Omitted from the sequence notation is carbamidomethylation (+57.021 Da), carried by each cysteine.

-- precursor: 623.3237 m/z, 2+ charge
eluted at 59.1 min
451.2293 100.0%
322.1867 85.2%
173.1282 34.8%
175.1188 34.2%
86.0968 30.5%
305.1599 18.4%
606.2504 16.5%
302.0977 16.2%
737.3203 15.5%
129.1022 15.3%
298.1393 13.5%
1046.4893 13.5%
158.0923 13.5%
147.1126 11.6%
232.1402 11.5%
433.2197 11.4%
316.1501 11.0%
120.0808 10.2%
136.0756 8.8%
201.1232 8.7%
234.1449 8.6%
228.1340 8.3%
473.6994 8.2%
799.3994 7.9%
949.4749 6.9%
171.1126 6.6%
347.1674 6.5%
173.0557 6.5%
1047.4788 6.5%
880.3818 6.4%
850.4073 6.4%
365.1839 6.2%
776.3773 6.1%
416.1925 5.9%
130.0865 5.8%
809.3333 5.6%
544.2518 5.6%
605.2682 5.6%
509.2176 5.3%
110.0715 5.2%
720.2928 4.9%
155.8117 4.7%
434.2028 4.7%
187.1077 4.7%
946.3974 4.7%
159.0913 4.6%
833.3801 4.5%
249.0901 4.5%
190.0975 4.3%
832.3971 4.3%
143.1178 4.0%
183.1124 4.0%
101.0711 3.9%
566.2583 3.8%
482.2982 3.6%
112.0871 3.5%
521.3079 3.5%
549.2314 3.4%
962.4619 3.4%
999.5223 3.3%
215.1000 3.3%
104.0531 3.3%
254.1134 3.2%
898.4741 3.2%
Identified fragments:
86.0968	imm L/I
101.0711	imm Q
129.1022	y1-18
130.0865	y1-17
143.1178	a2
147.1126	y1
159.0913	imm W
171.1126	b2
776.3773	y7
962.4619	y8
Best match: VALWSADDLQK (confidence 90%)
Modifications: none
Calculated mass: 1244.6401 Da
Error: -5.8 ppm
Intensity explained: 13%
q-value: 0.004
Protein: TPR domain protein (PBR_1107, D8E017)
Precursor neutral mass: 1244.633 Da

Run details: The sample comes from Segatella baroniae B14. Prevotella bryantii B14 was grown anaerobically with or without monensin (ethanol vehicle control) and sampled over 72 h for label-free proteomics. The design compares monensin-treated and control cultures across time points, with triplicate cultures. Experimental condition: strain: B14; material: cells; medium: M2-B. Digestion was done with trypsin. MS/MS on Q Exactive HF, fragmentation by HCD.